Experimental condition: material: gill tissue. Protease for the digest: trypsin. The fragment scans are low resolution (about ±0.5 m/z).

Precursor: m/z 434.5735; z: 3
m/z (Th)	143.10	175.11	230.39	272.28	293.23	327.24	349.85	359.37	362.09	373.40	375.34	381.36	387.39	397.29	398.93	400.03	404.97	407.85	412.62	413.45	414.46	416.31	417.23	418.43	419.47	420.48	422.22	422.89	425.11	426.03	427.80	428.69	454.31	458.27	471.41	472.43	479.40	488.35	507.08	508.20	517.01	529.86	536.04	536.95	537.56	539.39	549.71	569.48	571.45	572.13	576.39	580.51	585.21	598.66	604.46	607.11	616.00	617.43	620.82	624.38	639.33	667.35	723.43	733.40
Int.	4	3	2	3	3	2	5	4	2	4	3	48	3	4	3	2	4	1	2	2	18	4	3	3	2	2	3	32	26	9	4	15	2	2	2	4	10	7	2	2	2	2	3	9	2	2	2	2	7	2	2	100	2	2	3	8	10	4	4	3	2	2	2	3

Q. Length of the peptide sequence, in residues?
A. 12 residues long.

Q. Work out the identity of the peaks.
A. 175.11 (y1 +R); 359.37 (y3 +AI); 488.35 (y4 +E); 617.43 (y5 +E); 373.40 (y6(2+) +K); 422.89 (y7(2+) +V); 479.40 (y8(2+) +I); 536.95 (y9(2+) +D); 580.51 (y10(2+) +S); 616.00 (y11(2+) +A); 143.10 (b2 +AA); 458.27 (b5 +SDI); 472.43 (b9(2+)); 607.11 (y11-H2O(2+)); 428.69 (parent-H2O(3+))

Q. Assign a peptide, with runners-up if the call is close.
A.
1. AASDIVKEEAIR: near certain, 99%

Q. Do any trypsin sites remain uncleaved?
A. 1 skipped, after K7.

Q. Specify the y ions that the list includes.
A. y1, y3, y4, y5, y6, y7, y8, y9, y10 and y11.

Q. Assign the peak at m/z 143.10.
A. The peak at m/z 143.10 is the ion b2, which here means the first 2 residues (AA), charge 1+.

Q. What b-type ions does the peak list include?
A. b2, b5 and b9.